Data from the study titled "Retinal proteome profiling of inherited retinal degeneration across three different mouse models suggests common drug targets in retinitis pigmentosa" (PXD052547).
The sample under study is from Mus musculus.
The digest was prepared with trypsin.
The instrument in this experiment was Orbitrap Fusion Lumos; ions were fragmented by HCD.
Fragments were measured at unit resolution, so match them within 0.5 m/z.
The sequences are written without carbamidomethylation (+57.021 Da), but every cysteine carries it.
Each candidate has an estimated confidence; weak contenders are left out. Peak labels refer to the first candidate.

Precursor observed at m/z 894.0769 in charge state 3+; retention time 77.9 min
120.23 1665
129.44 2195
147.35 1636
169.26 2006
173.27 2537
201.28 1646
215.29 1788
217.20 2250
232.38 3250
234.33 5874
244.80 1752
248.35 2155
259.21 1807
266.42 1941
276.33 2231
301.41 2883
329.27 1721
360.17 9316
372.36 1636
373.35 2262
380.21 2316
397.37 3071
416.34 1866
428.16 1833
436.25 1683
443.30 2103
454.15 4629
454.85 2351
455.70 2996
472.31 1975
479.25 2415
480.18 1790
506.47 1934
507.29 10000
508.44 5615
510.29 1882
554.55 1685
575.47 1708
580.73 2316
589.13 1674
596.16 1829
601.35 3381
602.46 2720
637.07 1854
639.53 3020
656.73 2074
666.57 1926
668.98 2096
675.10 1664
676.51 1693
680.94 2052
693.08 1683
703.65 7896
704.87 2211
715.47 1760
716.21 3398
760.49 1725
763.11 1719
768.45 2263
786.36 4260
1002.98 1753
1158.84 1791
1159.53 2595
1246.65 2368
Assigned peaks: 120.23 -> immonium F | 147.35 -> y1 | 217.20 -> y2-NH3 | 232.38 -> b2 | 234.33 -> y2 | 301.41 -> y5^2 | 360.17 -> b3 | 380.21 -> y3-NH3 | 397.37 -> y3 | 436.25 -> y4-H2O | 454.15 -> y4 | 507.29 -> b4 | 601.35 -> y5 | 703.65 -> y13^2 | 715.47 -> y6 | 786.36 -> y7 | 1158.84 -> y11 | 1246.65 -> a11
Candidate sequences: {"ACQFPVSLLEECSGVTDANFGYSK picked at isotope +1": "leaning, 80%", "another sequence or form": "doubtful, 20%"}
Measured neutral mass: 2679.209 Da (M+1 peak)